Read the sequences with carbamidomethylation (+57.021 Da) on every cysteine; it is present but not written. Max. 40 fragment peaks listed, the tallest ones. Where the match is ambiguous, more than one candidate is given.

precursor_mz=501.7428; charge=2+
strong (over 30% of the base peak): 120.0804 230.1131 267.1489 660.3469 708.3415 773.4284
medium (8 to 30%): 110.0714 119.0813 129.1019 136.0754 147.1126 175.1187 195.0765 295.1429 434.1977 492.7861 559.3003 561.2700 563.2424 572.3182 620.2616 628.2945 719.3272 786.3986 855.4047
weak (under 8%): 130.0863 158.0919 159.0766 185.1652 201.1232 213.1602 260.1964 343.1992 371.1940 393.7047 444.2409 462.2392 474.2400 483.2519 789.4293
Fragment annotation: y1 (175.1187), y4 (474.2400), y5 (561.2700), y6 (708.3415), y7 (855.4047), b2 (295.1429), y1-NH3 (158.0919), a2 (267.1489), immonium F (120.0804)
Top hit: FFFSNQGR [almost certain, 99%]
PTMs: none; Chemical formula: C47H63N13O12; Calculated monoisotopic mass: 1001.4719 Da; Error: -0.9 ppm; Matched intensity: 43%; Source protein: Complex I intermediate-associated protein 30, mitochondrial (Ndufaf1, G3H103); Neutral mass: 1001.471 Da; Order not fixed by the main ion series: N5-G7

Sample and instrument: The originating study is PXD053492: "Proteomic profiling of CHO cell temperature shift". The sample was prepared from Cricetulus griseus. Sample details: strain: CHO-K1 (monoclonal antibody producing); material: cells; medium: SFM-II; treatment: temperature shift to 31 °C. Cleaved with trypsin. Note that the data were acquired on Orbitrap Eclipse with HCD fragmentation.